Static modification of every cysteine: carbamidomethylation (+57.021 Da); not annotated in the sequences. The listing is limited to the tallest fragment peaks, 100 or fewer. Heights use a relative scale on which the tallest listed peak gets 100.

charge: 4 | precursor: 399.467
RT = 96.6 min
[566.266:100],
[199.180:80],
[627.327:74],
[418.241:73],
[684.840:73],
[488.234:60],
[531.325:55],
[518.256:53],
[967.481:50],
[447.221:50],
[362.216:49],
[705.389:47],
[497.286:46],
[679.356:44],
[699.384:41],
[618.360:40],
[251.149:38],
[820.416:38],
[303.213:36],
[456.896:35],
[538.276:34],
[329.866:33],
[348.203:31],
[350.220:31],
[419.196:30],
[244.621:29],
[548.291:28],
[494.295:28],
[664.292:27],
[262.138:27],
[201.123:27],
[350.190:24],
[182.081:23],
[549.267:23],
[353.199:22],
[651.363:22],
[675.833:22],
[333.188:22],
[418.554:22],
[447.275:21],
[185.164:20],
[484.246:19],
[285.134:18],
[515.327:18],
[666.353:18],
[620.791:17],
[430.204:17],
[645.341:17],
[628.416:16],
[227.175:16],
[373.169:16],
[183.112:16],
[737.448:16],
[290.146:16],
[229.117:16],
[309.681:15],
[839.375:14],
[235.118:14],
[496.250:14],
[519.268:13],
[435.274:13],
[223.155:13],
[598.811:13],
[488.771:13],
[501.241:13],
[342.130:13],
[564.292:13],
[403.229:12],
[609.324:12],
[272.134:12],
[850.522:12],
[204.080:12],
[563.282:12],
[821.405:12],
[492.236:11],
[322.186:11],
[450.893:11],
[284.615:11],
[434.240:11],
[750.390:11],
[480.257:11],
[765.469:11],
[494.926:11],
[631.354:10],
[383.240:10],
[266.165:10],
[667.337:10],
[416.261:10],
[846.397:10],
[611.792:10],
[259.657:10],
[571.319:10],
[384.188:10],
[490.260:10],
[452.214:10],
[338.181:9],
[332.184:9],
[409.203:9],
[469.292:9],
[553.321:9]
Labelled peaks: {"199.180": "a2", "227.175": "b2", "266.165": "y4(2+)", "303.213": "y2", "309.681": "y5(2+)", "353.199": "y6(2+)", "418.241": "y3", "418.554": "y11(3+)", "434.240": "internal GTKF", "456.896": "y12(3+)", "484.246": "y8(2+)", "531.325": "y4", "548.291": "y9(2+)", "598.811": "y10(2+)", "618.360": "y5", "627.327": "y11(2+)", "675.833": "y12-H2O(2+)", "684.840": "y12(2+)", "705.389": "y6", "820.416": "y7", "967.481": "y8"}
First choice: LLDGTKFDSSLDRK
Confidence: high
Modifications: none; Molecular formula: C69H115N19O24; Calculated mass: 1593.8362 Da; Backbone bonds with an ion: 11 of 13; Protein match: Peptidyl-prolyl cis-trans isomerase FKBP4 (FKBP4, Q02790); Protein's organism: Homo sapiens; Precursor neutral mass: 1593.839 Da

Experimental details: Source species: Homo sapiens. The sample: material: cell lysate tryptic digest; method: 1D RP UHPLC-MS/MS, 600 min gradient. Method used for fragmentation: HCD.